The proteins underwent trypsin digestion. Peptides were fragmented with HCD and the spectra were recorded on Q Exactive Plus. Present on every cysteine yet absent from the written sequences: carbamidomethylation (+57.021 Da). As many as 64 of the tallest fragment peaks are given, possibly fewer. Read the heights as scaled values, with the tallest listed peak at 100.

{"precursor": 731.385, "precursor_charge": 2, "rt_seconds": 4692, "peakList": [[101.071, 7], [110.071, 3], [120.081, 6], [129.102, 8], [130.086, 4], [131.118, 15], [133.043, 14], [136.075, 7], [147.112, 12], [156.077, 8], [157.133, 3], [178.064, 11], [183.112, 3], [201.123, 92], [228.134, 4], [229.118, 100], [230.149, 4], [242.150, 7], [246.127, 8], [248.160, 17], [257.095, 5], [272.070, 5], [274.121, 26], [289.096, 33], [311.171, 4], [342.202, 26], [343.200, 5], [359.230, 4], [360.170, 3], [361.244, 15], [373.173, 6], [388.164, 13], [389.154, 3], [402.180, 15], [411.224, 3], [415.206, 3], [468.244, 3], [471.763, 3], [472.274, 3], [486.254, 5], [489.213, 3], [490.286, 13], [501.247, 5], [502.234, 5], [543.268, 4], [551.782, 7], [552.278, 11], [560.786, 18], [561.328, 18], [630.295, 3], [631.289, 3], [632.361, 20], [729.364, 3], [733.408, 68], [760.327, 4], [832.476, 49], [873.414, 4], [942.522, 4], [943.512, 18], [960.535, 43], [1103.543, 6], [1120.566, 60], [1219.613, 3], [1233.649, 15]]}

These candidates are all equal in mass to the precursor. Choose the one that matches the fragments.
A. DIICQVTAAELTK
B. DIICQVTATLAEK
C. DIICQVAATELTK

A, which is DIICQVTAAELTK.

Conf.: 99%
Peak annotations: immonium Q 101.07, y1-H2O 129.10, y1-NH3 130.09, immonium C(cam) 133.04, y1 147.11, a2 201.12, int(QV) 228.13, b2 229.12, y2-H2O 230.15, int(IC-CO) 246.13, y2 248.16, int(IC) 274.12, int(CQ) 289.10, b3 342.20, int(VTAA) 343.20, y3 361.24, int(TAAE) 373.17, int(CQV) 388.16, int(ICQ) 402.18, y9-H2O++ 471.76, y4-H2O 472.27, int(CQVT) 489.21, y4 490.29, int(ICQV) 501.25, b4 502.23, y10-H2O++ 551.78, y10-NH3++ 552.28, y10++ 560.79, y5 561.33, b5 630.30, y6 632.36, b6 729.36, y7 733.41, y8 832.48, y9-H2O 942.52, y9-NH3 943.51, y9 960.54, y10-NH3 1103.54, y10 1120.57, y11 1233.65